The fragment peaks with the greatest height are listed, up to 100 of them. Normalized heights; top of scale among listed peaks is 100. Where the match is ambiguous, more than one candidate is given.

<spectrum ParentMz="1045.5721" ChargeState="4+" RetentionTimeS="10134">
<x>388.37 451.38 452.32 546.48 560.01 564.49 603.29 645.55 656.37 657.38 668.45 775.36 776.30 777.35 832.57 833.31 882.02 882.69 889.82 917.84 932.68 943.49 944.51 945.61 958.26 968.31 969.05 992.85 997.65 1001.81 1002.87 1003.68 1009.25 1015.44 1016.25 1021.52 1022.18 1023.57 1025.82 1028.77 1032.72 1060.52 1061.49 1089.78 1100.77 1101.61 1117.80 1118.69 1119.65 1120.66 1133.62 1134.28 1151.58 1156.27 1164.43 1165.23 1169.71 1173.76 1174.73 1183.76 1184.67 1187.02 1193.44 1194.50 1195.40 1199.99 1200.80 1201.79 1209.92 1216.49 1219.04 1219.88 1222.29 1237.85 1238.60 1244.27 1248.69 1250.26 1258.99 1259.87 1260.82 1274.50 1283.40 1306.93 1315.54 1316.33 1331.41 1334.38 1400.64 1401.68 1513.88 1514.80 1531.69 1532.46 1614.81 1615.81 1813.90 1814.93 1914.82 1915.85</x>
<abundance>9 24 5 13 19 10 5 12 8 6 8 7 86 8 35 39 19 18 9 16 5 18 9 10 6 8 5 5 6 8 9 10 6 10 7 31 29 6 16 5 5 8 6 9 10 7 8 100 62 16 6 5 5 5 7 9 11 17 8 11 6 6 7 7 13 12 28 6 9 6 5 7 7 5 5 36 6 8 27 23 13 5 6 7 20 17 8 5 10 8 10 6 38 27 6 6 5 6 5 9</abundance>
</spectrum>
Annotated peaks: y1 (451.38) | y2 (564.49) | y6 (1021.52) | y7 (1118.69) | y7²⁺ (560.01) | y8²⁺ (776.30) | y9²⁺ (832.57) | y10²⁺ (882.02) | y11²⁺ (917.84) | y12²⁺ (968.31) | y13²⁺ (1025.82) | y14²⁺ (1089.78) | y16²⁺ (1183.76) | y18²⁺ (1283.40) | y19³⁺ (889.82) | y27³⁺ (1169.71) | y29³⁺ (1222.29) | b5 (603.29) | b10 (1060.52) | b13 (1400.64) | b14 (1513.88) | b15 (1614.81) | b17 (1813.90) | b18²⁺ (958.26) | b19²⁺ (1001.81) | b24²⁺ (1258.99) | b25²⁺ (1315.54) | b26²⁺ (1531.69) | y2-H2O (546.48) | y5-H2O (932.68) | y6-H2O (1003.68) | b6-H2O (656.37) | b9-H2O (943.49) | y7-H2O or y25-H2O³⁺ (1100.77) | b22²⁺ or b11 (1173.76) | y1 M+1 (452.32) | b9-H2O M+1 (944.51) | b10 M+1 (1061.49) | y7 M+1 (1119.65) | b13 M+1 (1401.68) | b14 M+1 (1514.80) | b15 M+1 (1615.81) | b17 M+1 (1814.93)
Putative peptide: [+42.0106]-MDLNSASTVVLQVLTQATSQDTAVLK[+304.2071]PAEEQLK[+304.2071] (very strong, 99%)
Mass error: -1.2 ppm
Explained intensity: 56%
Backbone bonds with an ion: 20 of 32
From protein: Importin-11 (IPO11, Q9UI26)
Protein positions: 1-33
Species: Homo sapiens
Precursor neutral mass: 4178.259 Da
Stretches of unproven order: M1-N4, S7-V10, L11-V13, Q16-A17, A28-Q31

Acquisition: Source species: Homo sapiens. HEK293T cells were subjected to Torin1 treatment or withdrawal of single amino acids, and newly synthesized proteins were labelled with azidohomoalanine, enriched on streptavidin and quantified by TMTpro 16plex. Experimental condition: strain: HEK293T; material: cultured cells; extract: AHA-labelled newly synthesized proteins, streptavidin enrichment. The digestion used trypsin. Run on Orbitrap Fusion Lumos, fragmented with CID. Low-resolution MS/MS; allow 0.5 m/z on fragment masses.